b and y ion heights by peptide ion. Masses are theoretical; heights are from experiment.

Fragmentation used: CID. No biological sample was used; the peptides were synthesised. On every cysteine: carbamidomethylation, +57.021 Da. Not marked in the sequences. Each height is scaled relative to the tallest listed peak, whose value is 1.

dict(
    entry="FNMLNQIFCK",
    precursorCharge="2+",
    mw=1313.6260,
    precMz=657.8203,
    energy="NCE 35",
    masses=[262.119,307.143,348.181,393.159,405.202,454.212,506.243,527.265,567.296,584.286,620.286,695.354,748.345,809.397,861.429,922.482,1008.497,1053.522,1167.565,1168.528],
    heights=[0.35,0.22,0.03,0.29,0.01,0.73,0.15,0.13,0.33,0.12,0.10,0.21,0.11,1.00,0.24,0.65,0.10,0.67,0.04,0.15],
    annotation=["b2","y2","y5²⁺","b3","y6²⁺","y3","b4","y8²⁺","y4","y9²⁺","b5","y5","b6","y6","b7","y7","b8","y8","y9","b9"]
)

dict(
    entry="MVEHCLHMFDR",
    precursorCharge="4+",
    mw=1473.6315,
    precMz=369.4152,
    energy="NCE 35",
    masses=[175.119,219.111,231.116,249.112,284.631,290.146,326.814,329.128,346.815,353.160,360.159,395.838,409.703,415.515,434.181,437.214,448.538,454.199,489.718,497.218,519.720,558.247,568.255,622.769,705.314,770.332,818.398],
    heights=[0.01,0.01,0.02,0.05,0.04,0.01,0.02,0.01,0.01,0.02,0.05,0.01,0.21,0.18,0.01,0.04,1.00,0.04,0.04,0.01,0.01,0.03,0.01,0.01,0.01,0.01,0.01],
    annotation=["y1","y3²⁺","b2","b4²⁺","y4²⁺","y2","y7³⁺","b5²⁺","b8³⁺","y5²⁺","b3","b9³⁺","y6²⁺","y9³⁺","b10³⁺","y3","y10³⁺","b7²⁺","y7²⁺","b4","b8²⁺","y8²⁺","y4","y9²⁺","y5","b6","y6"]
)

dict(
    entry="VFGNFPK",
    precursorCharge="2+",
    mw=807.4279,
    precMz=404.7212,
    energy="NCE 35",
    masses=[147.113,244.166,247.144,253.142,281.653,304.166,355.187,391.234,418.208,505.277,562.298,565.277,662.330,709.367],
    heights=[0.01,0.02,0.25,0.01,0.01,0.01,0.04,0.01,0.01,0.01,1.00,0.01,0.01,0.22],
    annotation=["y1","y2","b2","y4²⁺","y5²⁺","b3","y6²⁺","y3","b4","y4","y5","b5","b6","y6"]
)